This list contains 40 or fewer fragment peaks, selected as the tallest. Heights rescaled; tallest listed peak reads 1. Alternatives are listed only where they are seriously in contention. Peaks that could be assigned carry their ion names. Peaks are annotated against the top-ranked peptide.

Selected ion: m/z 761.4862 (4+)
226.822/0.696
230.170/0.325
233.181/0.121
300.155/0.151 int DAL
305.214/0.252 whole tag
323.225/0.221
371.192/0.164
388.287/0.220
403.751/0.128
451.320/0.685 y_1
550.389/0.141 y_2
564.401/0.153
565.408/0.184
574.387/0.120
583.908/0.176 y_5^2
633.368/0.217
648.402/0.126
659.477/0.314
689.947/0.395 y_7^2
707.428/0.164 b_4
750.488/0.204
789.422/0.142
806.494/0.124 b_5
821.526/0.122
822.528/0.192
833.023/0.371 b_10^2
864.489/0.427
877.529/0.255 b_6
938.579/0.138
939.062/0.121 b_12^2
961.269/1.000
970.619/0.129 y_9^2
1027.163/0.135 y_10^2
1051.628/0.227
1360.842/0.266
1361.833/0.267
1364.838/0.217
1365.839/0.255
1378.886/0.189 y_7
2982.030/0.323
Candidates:
1) [TMTpro]-SLTTVALLEK[TMTpro]PDALK[TMTpro]VK[TMTpro] (prob. 0.99)
Mods: a TMTpro tag on the N-terminus, a TMTpro tag on K10, a TMTpro tag on K15 and a TMTpro tag on K17 | Chemical formula: C115[13C]28H248N24[15N]8O37 | Theoretical neutral mass: 3041.9210 Da | Error: -1.8 ppm | Explained intensity: 33% | Bond coverage: 9 of 16 | Source protein: Hypoxanthine phosphoribosyltransferase (hpt, Q6MIE2) | Neutral mass: 3041.916 Da

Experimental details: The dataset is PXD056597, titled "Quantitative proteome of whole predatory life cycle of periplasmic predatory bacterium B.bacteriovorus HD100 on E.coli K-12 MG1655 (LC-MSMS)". Organism: Bdellovibrio bacteriovorus HD100. Sample conditions: strain: HD100 and K-12 MG1655; material: cell pellet; genotype: wild type; medium: Ca/HEPES buffer. Protease for the digest: trypsin. The instrument used was Orbitrap Fusion Lumos.